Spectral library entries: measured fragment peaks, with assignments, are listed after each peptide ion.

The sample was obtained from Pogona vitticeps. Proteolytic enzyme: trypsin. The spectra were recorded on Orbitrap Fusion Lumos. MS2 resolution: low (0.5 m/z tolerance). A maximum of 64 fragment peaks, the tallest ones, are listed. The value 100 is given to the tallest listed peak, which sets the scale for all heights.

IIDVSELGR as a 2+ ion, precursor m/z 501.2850
775.45	100% "y7"
645.96	24%
602.93	23%
199.33	22% "a2"
561.39	19% "y5"
888.48	17% "y8"
454.44	15%
660.45	13% "y6"
639.59	13%
786.58	12%
602.27	11%
851.11	10%
227.27	10% "b2"
703.67	10%
342.27	10% "b3"
567.53	9%
469.78	9%
645.30	9%
545.30	8%
391.28	7%
683.31	6%
687.36	6%
655.49	6%
234.29	5%
559.31	5%
842.11	5%
583.44	5%
483.22	5%
509.98	5%
704.54	4%
507.49	4%
894.59	4%
590.63	4%
700.51	4%
426.51	4%
596.62	4%
474.41	4% "y4"
686.55	4%
757.56	4%
565.28	4%
671.21	3%
539.47	3%
837.05	3%
498.18	3%
341.30	3%
593.34	3%
695.62	3%
630.52	3%
492.51	3%
555.51	3%
345.34	3% "y3"
244.42	3%
445.36	3%
486.77	3%
463.75	3%
518.36	3%
619.83	3%
413.40	3%
542.10	3%
612.08	3%
471.10	2%
473.38	2%
578.23	2%
231.24	2%
Posterior probability: 0.99

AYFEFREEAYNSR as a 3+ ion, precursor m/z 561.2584
724.56	100% "y11 2+"
586.42	19% "y9 2+"
650.79	19% "y10 2+"
207.21	15% "a2"
806.08	11% "y12 2+"
651.55	11%
715.55	5% "y11-H2O 2+"
558.15	4%
235.21	4% "b2"
610.42	3% "y5"
706.60	3%
628.42	3%
512.70	3% "y8 2+"
642.55	3%
606.39	3%
539.45	2% "y4"
623.40	2%
641.77	2%
779.50	2%
797.14	2% "y12-H2O 2+"
822.47	2%
743.09	2%
690.24	2%
868.46	2%
543.17	2%
553.54	2%
483.46	2%
789.63	2%
860.37	2%
580.38	2%
679.53	2%
703.51	2%
758.31	2%
541.29	2%
739.33	2%
838.33	1%
709.40	1%
577.98	1%
697.43	1%
1072.49	1%
767.45	1%
607.10	1%
716.45	1%
536.74	1%
662.72	1%
729.19	1%
485.34	1%
1007.36	1%
376.19	1%
909.48	1%
668.44	1%
277.25	1%
159.26	1%
531.15	1%
522.30	1%
602.29	1%
655.99	1%
776.22	1%
599.94	1%
497.31	1%
592.14	1%
634.18	1%
283.25	1%
518.35	1%
Posterior probability: 0.99